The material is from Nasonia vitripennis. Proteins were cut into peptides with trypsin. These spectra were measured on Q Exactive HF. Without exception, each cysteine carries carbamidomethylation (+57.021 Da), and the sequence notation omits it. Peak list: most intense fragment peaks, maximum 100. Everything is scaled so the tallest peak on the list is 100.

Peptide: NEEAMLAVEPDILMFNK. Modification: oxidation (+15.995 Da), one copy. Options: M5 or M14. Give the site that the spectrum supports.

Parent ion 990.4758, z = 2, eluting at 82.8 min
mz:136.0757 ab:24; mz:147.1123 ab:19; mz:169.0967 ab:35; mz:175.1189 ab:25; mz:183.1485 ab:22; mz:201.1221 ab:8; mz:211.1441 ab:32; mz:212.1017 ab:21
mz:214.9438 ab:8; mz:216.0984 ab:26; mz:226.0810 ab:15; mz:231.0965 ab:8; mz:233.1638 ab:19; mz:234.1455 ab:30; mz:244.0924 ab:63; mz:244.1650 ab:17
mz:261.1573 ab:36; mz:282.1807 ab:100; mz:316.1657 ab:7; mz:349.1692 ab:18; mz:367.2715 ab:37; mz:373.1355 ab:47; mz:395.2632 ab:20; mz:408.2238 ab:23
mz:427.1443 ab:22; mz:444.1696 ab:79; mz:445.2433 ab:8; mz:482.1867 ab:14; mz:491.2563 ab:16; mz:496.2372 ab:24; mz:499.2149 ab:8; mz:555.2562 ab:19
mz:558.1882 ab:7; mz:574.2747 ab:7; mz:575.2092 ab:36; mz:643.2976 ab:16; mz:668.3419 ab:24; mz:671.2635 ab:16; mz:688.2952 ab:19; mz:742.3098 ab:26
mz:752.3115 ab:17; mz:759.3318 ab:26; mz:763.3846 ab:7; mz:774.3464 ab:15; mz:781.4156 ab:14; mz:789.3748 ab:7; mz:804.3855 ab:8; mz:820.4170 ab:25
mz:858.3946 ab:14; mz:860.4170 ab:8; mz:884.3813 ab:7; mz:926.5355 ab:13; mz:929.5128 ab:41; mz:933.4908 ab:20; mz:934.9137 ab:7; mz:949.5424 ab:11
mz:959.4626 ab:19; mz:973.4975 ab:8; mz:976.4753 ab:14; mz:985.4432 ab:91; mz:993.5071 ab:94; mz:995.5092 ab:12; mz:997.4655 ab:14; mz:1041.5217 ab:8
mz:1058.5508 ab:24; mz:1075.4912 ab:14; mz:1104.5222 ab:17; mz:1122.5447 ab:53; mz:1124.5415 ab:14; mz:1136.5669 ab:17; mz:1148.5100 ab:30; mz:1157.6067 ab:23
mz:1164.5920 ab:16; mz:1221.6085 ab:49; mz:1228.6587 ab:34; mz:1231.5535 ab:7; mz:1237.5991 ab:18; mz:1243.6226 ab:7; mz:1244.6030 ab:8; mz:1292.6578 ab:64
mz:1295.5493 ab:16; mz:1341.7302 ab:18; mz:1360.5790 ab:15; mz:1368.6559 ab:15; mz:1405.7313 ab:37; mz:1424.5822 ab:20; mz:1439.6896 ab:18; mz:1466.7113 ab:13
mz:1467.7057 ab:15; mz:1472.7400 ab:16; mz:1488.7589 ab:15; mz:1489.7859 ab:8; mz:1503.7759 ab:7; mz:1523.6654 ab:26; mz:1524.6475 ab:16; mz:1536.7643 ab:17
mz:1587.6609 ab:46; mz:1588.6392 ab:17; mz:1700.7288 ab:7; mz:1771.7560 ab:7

The modification is located at M14, i.e. NEEAMLAVEPDILM(ox)FNK. Looking at y8 at 993.5071, y9 at 1122.5447 and y11 at 1292.6578, the match is with M14, not with M5.

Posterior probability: 99%
Fragment annotation:
| m/z | ion |
|---|---|
| 147.1123 | y1 |
| 216.0984 | a2 |
| 226.0810 | b2-H2O |
| 244.0924 | b2 |
| 261.1573 | y2 |
| 316.1657 | internal AML |
| 373.1355 | b3 |
| 408.2238 | y3 |
| 427.1443 | b4-NH3 |
| 444.1696 | b4 |
| 491.2563 | y4-CH4SO |
| 555.2562 | y4 |
| 558.1882 | b5-NH3 |
| 575.2092 | b5 |
| 668.3419 | y5 |
| 671.2635 | b6-NH3 |
| 688.2952 | b6 |
| 742.3098 | b7-NH3 |
| 759.3318 | b7 |
| 781.4156 | y6 |
| 858.3946 | b8 |
| 860.4170 | y15-NH3 2+ |
| 976.4753 | y8-NH3 |
| 993.5071 | y8 |
| 1058.5508 | y9-CH4SO |
| 1104.5222 | y9-H2O |
| 1122.5447 | y9 |
| 1221.6085 | y10 |
| 1228.6587 | y11-CH4SO |
| 1292.6578 | y11 |
| 1341.7302 | y12-CH4SO |
| 1405.7313 | y12 |
| 1536.7643 | y13 |
Another precursor seems to contribute: LPAIYEM(ox)YPNMFFDSK (2+, m/z 991.46): b2 211.1441, y2 234.1455, b3 282.1807, y3 349.1692, b4 395.2632, y4 496.2372, y6 774.3464, y8 985.4432, b8 997.4655, y9 1148.5100, y11 1424.5822, y13 1700.7288, y14 1771.7560